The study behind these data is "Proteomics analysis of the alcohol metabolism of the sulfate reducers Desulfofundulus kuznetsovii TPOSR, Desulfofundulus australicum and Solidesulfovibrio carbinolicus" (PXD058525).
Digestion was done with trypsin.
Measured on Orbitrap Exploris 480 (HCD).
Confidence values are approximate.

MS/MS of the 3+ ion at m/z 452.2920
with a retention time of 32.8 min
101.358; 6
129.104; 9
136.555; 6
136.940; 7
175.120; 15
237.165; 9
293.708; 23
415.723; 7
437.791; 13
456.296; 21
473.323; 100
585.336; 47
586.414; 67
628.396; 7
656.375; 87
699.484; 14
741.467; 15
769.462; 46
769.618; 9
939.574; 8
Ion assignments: y1 +R 175.120 | y4 +GIK 473.323 | y4(2+) 237.165 | y5 +L 586.414 | y5(2+) 293.708 | y6 +L 699.484 | b4 456.296 | b5 +E 585.336 | b6 +A 656.375 | b7 +L 769.462 | b9 +LG 939.574 | a7 741.467
Plausible peptides: {"RSVLEALLGIKR": "near certain"}
Calculated monoisotopic mass: 1353.8456 Da | Mass error: +6.3 ppm | Share of listed intensity explained: 88% | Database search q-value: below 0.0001 | Residues the ladder does not order: R1-L4, I10-K11